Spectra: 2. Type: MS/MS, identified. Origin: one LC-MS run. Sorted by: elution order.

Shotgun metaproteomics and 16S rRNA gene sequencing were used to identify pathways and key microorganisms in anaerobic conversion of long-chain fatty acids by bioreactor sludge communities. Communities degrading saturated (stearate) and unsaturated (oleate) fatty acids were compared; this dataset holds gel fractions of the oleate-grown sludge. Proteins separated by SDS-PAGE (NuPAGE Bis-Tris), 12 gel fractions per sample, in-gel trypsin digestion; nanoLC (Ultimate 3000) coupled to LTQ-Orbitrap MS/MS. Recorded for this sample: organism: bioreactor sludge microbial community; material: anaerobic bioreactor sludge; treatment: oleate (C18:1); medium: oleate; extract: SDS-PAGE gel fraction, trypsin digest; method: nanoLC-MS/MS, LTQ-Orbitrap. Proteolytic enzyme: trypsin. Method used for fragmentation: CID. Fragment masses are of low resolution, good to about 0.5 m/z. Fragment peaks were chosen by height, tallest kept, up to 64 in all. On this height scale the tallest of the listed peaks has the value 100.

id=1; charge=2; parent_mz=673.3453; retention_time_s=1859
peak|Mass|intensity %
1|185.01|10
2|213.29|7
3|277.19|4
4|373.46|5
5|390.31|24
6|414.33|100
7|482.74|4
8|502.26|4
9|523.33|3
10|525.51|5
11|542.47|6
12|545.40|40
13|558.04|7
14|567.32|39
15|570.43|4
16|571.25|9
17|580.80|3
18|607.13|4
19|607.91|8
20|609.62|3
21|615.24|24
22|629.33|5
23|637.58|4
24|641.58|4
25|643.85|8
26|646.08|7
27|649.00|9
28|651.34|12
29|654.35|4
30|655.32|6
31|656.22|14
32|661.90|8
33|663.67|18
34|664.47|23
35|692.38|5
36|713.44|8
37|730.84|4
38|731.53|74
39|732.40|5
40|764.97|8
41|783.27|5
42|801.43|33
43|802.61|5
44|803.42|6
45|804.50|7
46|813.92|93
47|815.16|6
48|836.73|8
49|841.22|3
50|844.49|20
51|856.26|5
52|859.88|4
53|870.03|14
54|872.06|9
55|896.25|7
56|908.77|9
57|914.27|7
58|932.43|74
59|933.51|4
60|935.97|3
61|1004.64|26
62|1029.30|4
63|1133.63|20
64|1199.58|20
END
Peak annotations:
414.33,y4
545.40,y5 +M
731.53,y7 +GE
844.49,y8 +I
1004.64,y9 +C(+57.02)
1133.63,y10 +E
567.32,y10^2
213.29,b2 +VI
502.26,b4 +EC(+57.02)
615.24,b5 +I
801.43,b7 +GE
932.43,b8 +M
1199.58,b11 +PGL
713.44,y7-H2O
654.35,b6-H2O
664.47,parent-H2O^2
732.40,y7 iso1
802.61,b7 iso1
933.51,b8 iso1
Possible peptides:
1. VIEC(+57.02)IGEMPGLK - 99%

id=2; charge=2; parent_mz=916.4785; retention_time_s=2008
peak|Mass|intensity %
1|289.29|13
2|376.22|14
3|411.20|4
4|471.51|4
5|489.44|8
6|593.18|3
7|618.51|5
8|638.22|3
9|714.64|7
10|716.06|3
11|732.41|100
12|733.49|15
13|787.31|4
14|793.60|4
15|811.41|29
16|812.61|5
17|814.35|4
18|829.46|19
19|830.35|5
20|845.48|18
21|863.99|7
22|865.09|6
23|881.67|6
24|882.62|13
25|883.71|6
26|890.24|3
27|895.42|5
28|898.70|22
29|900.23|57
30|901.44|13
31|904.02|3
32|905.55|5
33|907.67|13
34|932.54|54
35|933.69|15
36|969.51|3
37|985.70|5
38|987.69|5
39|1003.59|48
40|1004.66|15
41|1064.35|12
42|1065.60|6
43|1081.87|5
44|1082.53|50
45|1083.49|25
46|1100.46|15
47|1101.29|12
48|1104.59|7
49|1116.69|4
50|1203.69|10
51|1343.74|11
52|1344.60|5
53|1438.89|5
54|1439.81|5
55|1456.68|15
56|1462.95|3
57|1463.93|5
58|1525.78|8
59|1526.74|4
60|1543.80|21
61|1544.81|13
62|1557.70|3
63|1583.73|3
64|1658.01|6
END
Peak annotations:
289.29,y3 +GGR
376.22,y4 +S
489.44,y5 +L
618.51,y6 +E
732.41,y7 +N
845.48,y8 +I
932.54,y9 +S
1003.59,y10 +A
1116.69,y11 +I
1203.69,y12 +S
829.46,b9
987.69,b11 +AS
1343.74,b14 +INE
1456.68,b15 +L
1543.80,b16 +S
1658.01,b18 +GG
811.41,b9-H2O
882.62,b10-H2O
969.51,b11-H2O
1082.53,b12-H2O
1438.89,b15-H2O
1439.81,b15-NH3
1525.78,b16-H2O
1583.73,b17-NH3
907.67,parent-H2O^2
733.49,y7 iso1
812.61,b9-H2O iso1
830.35,b9 iso1
883.71,b10-H2O iso1
933.69,y9 iso1
1004.66,y10 iso1
1083.49,b12-H2O iso1
1344.60,b14 iso1
1544.81,b16 iso1
Possible peptides:
1. NAAITASSIASINELSGGR - 99%